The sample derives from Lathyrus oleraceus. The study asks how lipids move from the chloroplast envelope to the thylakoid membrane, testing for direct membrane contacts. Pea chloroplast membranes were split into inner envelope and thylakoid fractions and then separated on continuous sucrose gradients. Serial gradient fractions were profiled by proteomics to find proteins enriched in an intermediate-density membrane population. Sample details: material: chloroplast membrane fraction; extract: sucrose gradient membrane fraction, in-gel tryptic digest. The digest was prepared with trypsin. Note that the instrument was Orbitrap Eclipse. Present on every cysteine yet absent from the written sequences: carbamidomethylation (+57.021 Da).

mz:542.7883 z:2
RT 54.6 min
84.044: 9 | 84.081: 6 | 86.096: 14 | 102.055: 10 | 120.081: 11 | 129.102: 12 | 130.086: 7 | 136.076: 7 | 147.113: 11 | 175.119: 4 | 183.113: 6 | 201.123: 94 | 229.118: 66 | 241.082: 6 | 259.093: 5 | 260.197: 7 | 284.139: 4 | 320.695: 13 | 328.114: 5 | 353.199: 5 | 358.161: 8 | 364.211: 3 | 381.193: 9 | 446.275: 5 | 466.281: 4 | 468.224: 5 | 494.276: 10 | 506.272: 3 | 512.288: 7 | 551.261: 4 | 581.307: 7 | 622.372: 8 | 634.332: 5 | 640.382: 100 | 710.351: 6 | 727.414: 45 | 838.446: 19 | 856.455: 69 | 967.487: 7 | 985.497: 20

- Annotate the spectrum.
  * 640.38 = y(5)
* 201.12 = a(2)
* 856.46 = y(7)
* 229.12 = b(2)
* 727.41 = y(6)
* 985.50 = y(8)
* 838.45 = y(7)-H2O
* 86.10 = imm(L/I)
* 320.70 = y(5)++
* 129.10 = y(1)-H2O
* 147.11 = y(1)
* 494.28 = int. PPWI
* 102.06 = imm(E)
* 84.04 = imm(E-H2O)
* 381.19 = int. PPW
* 358.16 = b(3)
* 130.09 = y(1)-NH3
* 260.20 = y(2)
* 967.49 = y(8)-H2O
* 84.08 = imm(K-NH3)
* 241.08 = int. EE-H2O
* 468.22 = int. SPPW
* 446.28 = y(3)
* 259.09 = int. EE
* 284.14 = int. PW
* 364.21 = y(6)++

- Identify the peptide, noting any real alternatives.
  {"VEESPPWIK": "near certain, 99%"}

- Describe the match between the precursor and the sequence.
  Theory gives m/z 542.7873; the error is then +1.8 ppm.

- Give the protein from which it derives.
  Tyrosine/serine/threonine protein phosphatase (KIW84_041507, A0A9D4XCS0, Pisum sativum), residues 128 to 136.

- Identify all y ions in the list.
  y1, y2, y3, y5, y6, y7 and y8.